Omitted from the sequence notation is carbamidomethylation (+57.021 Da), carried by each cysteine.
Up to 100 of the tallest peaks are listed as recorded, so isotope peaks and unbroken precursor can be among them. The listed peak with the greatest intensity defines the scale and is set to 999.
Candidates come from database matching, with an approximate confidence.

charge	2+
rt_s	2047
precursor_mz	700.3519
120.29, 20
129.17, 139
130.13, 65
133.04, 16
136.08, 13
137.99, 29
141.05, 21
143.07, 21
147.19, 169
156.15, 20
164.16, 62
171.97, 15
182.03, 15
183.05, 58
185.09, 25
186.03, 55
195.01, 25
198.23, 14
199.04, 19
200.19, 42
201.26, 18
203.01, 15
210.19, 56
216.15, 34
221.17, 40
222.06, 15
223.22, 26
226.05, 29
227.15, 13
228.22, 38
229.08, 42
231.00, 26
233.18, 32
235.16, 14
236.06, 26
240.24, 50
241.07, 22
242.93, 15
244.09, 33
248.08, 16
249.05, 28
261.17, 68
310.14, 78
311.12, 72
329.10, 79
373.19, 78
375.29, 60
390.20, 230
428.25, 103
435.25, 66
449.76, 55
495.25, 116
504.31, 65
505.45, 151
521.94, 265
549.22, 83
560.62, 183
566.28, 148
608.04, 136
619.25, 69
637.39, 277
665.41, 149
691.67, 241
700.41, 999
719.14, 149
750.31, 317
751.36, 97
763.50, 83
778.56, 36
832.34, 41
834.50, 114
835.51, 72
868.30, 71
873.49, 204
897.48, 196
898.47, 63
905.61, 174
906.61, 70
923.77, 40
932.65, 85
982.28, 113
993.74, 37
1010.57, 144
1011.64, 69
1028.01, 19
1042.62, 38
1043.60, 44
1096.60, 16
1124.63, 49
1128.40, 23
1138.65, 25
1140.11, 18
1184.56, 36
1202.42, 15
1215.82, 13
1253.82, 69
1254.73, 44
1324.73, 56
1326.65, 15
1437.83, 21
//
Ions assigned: b8 = 750.31; b7 = 637.39; y9++ = 521.94; precursor-H2O++ = 691.67; y3 = 390.20; b9 = 897.48; y8 = 905.61; y1 = 147.19; b6 = 566.28; b10 = 1010.57; y1-H2O = 129.17; y11++ = 608.04; b5 = 495.25; y7 = 834.50; b8 isotope = 751.36; b6-NH3 = 549.22; y6 = 763.50; y3-NH3 = 373.19; y7 isotope = 835.51; y8 isotope = 906.61; b10 isotope = 1011.64; b7-H2O = 619.25; b9 isotope = 898.47; b2 = 186.03; b11 = 1124.63; y9 = 1042.62; b3-NH3 = 226.05; immonium F = 120.29; a11 = 1096.60
Shortlist:
1. ANGDHAAIFLNEK [0.99]
Mods: none
Monoisotopic mass: 1398.6892 Da
Explained intensity: 45%
Cleavages seen: 10 of 12
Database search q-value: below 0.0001
Protein match: Superoxide dismutase [Mn] (sodA, A0R652)
Residues: 52-64
Protein's organism: Mycolicibacterium smegmatis
Measured neutral mass: 1398.689 Da

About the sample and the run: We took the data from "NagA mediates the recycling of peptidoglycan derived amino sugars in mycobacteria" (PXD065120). In terms of species, the sample is from Mycolicibacterium smegmatis. The sample: material: whole cells; medium: Middlebrook 7H9; time: mid-exponential phase (OD600 0.8); genotype: wild type. The peptides come from proteins digested with trypsin. Acquired on Orbitrap Fusion. Fragment masses are of low resolution, good to about 0.5 m/z.